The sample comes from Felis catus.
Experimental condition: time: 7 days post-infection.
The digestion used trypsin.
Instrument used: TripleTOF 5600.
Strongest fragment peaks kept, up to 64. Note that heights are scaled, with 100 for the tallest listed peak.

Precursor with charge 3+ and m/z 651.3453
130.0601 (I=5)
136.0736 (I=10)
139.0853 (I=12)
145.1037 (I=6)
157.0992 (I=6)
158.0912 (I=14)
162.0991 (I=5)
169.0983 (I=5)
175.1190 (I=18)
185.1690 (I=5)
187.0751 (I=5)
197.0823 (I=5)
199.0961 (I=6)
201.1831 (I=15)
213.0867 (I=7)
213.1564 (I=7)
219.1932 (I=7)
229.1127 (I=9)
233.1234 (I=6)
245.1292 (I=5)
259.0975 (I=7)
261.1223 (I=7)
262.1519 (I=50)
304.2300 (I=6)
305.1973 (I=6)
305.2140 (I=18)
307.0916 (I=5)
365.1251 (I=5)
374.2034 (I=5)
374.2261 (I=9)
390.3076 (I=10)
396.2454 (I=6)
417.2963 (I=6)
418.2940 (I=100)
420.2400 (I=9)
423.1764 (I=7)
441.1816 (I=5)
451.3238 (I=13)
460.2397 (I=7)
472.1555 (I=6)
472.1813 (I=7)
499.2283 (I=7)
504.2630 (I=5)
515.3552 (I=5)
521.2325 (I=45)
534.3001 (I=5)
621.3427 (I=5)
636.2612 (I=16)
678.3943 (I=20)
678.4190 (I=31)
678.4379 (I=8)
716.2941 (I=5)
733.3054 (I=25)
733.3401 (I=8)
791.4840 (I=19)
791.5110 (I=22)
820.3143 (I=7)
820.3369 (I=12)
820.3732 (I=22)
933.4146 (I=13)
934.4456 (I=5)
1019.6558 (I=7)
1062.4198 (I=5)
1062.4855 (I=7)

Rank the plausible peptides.
[iTRAQ8plex]-LPYLVELSPDGSDSR (confidence 99%)

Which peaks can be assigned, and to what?
- imm Y, 136.0736
- y1-NH3, 158.0912
- y1, 175.1190
- int. PD, 213.0867
- y2-NH3, 245.1292
- y5++, 261.1223
- y2, 262.1519
- intact tag, 305.2140
- a1, 390.3076
- b1, 418.2940
- b2, 515.3552
- y5, 521.2325
- y6, 636.2612
- b3, 678.4190
- y7-NH3, 716.2941
- y7, 733.3054
- b4, 791.4840
- y8, 820.3369
- y9, 933.4146
- y10, 1062.4855

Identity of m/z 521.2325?
That's y5 at m/z 521.2325, in other words the last 5 residues (GSDSR), charge 1+.

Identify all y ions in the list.
y1, y2, y5, y6, y7, y8, y9 and y10.